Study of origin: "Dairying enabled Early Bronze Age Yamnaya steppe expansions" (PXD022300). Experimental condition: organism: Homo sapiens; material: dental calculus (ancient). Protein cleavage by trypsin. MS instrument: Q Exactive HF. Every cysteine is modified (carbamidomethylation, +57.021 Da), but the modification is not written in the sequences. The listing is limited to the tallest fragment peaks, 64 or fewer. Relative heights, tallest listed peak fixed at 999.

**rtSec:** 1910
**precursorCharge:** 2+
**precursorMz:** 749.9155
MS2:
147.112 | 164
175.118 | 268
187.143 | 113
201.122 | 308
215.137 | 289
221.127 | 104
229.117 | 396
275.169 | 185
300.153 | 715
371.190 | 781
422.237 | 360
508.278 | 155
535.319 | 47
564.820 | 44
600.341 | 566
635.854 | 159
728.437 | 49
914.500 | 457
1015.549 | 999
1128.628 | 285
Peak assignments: 175.118 y1, 187.143 internal IT-28, 201.122 a2, 215.137 internal IT, 229.117 b2, 300.153 b3, 371.190 b4, 508.278 y9^2+, 564.820 y10^2+, 600.341 y5, 635.854 y12^2+, 728.437 y6, 914.500 y8, 1015.549 y9, 1128.628 y10
Proposed sequence: DLAAITGQ(+0.98)KPQVTR (95%)
Formula: C64H111N19O22
Explained intensity: 87%
Backbone bonds with an ion: 8 of 13
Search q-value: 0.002
Neutral mass: 1497.816 Da
Order taken from the database: D1-L2, G7-Q8, P10-T13